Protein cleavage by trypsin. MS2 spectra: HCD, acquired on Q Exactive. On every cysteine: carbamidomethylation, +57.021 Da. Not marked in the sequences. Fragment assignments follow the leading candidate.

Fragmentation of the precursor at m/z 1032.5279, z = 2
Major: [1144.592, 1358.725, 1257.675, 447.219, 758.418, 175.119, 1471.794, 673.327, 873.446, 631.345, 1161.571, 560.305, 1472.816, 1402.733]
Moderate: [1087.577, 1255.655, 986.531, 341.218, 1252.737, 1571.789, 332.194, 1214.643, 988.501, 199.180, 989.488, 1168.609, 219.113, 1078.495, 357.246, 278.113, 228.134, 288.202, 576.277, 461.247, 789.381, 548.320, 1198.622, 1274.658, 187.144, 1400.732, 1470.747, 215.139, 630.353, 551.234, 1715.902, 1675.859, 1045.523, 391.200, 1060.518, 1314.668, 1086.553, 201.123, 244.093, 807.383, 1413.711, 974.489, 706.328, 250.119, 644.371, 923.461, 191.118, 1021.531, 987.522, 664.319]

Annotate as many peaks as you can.
175.119 = y_1 +R, 288.202 = y_2 +I, 630.353 = y_5 +NVE, 758.418 = y_7 +GA, 873.446 = y_8 +D, 986.531 = y_9 +L, 1087.577 = y_10 +T, 1144.592 = y_11 +G, 1257.675 = y_12 +I, 1358.725 = y_13 +T, 1471.794 = y_14 +L, 923.461 = y_18++, 219.113 = b_2 +FA, 706.328 = b_7, 807.383 = b_8 +T, 1060.518 = b_11-H2O, 191.118 = a_2, 187.144 = LT-CO internal, 215.139 = LT internal, 244.093 = N(deam)GA internal

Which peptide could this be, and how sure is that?
1. FAMN(deam)GALTIGTLDGANVEIR, 0.95

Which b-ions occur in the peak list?
b2, b7 and b8.